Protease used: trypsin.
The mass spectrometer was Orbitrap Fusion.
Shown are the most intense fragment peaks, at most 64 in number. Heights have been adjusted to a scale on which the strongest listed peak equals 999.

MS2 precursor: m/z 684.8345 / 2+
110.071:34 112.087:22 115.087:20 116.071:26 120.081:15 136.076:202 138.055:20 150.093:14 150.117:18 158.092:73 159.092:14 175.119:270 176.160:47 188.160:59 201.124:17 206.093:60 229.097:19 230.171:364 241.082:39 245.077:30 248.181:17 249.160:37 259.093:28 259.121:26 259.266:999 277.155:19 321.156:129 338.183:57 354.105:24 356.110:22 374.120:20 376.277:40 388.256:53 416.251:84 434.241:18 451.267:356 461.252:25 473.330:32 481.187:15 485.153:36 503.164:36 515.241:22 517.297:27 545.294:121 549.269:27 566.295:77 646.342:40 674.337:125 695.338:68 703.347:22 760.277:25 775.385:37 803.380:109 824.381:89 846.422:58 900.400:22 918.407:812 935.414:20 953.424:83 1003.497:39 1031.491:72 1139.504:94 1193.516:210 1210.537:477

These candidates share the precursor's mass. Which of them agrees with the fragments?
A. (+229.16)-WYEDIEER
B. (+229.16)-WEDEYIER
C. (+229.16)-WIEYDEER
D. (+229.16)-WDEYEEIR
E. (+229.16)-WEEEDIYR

The answer is E, (+229.16)-WEEEDIYR. Matches (b and y ions) = 3 for A, 5 for B, 3 for C, 3 for D and 13 for E.

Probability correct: 99%
Assigned peaks:
y1 175.12
y2 338.18
y3 451.27
y4 566.30
y5 695.34
y6 824.38
y7 953.42
b1 416.25
b2 545.29
b3 674.34
b4 803.38
b5 918.41
b6 1031.49
y1-NH3 158.09
y2-NH3 321.16
y3-NH3 434.24
y4-NH3 549.27
y7-H2O 935.41
b5-H2O 900.40
a1 388.26
a2 517.30
a3 646.34
a4 775.39
a6 1003.50
int. EE-H2O 241.08
int. ED 245.08
int. IY-CO 249.16
int. EE 259.09
int. IY 277.16
int. EED-H2O 356.11
int. EED 374.12
int. EEED 503.16
imm. R-NH3 112.09
imm. Y 136.08
imm. W 159.09
cleaved tag 230.17